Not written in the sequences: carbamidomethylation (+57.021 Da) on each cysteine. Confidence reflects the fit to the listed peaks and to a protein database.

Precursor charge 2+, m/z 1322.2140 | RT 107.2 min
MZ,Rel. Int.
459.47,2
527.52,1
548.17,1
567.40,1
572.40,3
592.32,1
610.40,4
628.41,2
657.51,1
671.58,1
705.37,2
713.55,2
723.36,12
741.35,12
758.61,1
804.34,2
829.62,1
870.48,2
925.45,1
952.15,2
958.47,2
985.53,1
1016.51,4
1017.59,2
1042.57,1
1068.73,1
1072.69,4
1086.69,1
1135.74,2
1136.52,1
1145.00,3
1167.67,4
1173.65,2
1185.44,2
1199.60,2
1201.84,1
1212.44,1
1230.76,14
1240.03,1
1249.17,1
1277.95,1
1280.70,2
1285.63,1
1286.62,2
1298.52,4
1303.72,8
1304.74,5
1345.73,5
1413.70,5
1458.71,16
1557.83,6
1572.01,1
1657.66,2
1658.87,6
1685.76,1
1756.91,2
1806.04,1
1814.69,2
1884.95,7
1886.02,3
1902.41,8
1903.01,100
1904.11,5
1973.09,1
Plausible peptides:
1. AGIITEGVPFTVIDGTNEASVINVVK: confident
Elemental formula: C118H195N29O39
Monoisotopic mass: 2642.4167 Da
Precursor mass error: -1.2 ppm
Matched intensity: 69%
Protein match: Dihydrofolate synthetase (FOL3, Q12676)
Organism: Saccharomyces cerevisiae
Assigned peaks:
572.40 y5
958.47 y9
1072.69 y10 +N
1230.76 y12 +GT
1345.73 y13 +D
1458.71 y14 +I
1557.83 y15 +V
1658.87 y16 +T
1903.01 y18 +PF
1145.00 y22^2
741.35 b8
1185.44 b12
1298.52 b13 +I
1413.70 b14 +D
1884.95 y18-H2O
723.36 b8-H2O
1167.67 b12-H2O
1904.11 y18 isotope

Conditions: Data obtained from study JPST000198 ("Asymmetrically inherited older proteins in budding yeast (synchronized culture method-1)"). Sample organism: Saccharomyces cerevisiae. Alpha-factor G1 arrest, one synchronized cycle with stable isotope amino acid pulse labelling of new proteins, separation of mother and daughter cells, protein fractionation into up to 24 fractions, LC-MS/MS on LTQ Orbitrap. Sample conditions: material: mother cells; treatment: alpha-factor synchronization; time: one cell cycle after G1 release; fraction: fraction 3. The protease here was trypsin. The data come from LTQ Orbitrap. The fragment scans are low resolution (about ±0.5 m/z).